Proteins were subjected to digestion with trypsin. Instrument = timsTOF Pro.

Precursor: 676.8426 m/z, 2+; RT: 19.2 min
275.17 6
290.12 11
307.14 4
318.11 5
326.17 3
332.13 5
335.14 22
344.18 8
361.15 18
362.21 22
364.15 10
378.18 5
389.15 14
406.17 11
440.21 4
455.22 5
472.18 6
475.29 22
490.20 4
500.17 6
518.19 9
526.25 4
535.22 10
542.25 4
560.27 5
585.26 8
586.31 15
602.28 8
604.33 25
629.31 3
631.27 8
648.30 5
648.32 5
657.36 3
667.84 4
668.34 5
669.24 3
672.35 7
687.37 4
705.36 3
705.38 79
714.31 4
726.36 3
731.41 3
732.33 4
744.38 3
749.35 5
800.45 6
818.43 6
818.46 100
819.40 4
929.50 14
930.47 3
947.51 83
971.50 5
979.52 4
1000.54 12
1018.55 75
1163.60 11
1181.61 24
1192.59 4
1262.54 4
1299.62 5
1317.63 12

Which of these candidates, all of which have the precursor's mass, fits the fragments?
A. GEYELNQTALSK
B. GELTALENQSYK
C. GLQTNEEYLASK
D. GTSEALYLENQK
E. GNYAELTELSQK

E, namely GNYAELTELSQK. How many b and y ions match? 1 for A, 1 for B, 1 for C, 2 for D and 14 for E.

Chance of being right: 99%
Matched peaks: 275.17 y2, 307.14 a3, 318.11 b3-NH3, 335.14 b3, 344.18 y6-H2O^2, 362.21 y3, 364.15 internal YAE, 378.18 a4, 389.15 b4-NH3, 406.17 b4, 475.29 y4, 518.19 b5-NH3, 535.22 b5, 604.33 y5, 631.27 b6-NH3, 648.30 b6, 667.84 p-H2O^2, 668.34 p-H2O^2 isotope, 687.37 y6-H2O, 705.38 y6, 732.33 b7-NH3, 749.35 b7, 800.45 y7-H2O, 818.46 y7, 929.50 y8-H2O, 930.47 y8-NH3, 947.51 y8, 1000.54 y9-H2O, 1018.55 y9, 1163.60 y10-H2O, 1181.61 y10